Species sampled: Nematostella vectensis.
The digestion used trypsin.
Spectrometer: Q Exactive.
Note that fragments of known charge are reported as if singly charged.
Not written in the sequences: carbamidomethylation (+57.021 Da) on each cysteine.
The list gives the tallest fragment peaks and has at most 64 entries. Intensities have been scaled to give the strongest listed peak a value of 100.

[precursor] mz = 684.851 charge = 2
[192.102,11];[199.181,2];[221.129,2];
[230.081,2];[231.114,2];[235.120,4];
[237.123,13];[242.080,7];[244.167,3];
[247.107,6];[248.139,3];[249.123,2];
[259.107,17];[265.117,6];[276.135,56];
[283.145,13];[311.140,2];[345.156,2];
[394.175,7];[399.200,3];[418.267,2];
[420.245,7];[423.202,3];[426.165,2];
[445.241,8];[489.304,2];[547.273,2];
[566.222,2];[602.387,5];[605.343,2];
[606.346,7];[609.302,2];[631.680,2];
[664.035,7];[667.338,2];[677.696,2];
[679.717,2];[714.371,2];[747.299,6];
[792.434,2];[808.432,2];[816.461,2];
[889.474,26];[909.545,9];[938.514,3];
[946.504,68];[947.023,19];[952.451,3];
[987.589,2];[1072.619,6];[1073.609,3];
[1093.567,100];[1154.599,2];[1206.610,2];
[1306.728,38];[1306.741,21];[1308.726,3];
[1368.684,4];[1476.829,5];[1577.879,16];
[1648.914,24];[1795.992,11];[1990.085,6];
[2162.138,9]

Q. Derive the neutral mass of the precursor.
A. 1367.687 Da, where the mass equals 2 times (m/z − 1.00728).

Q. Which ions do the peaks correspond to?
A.
a2	248.139
b2-NH3	259.107
b2	276.135
y4	420.245
b3	423.202
y8^2+	445.241
y6	606.346
y8	889.474
y9	946.504
y10	1093.567

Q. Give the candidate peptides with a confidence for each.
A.
#1 FQFGPWSVSSVK [0.99]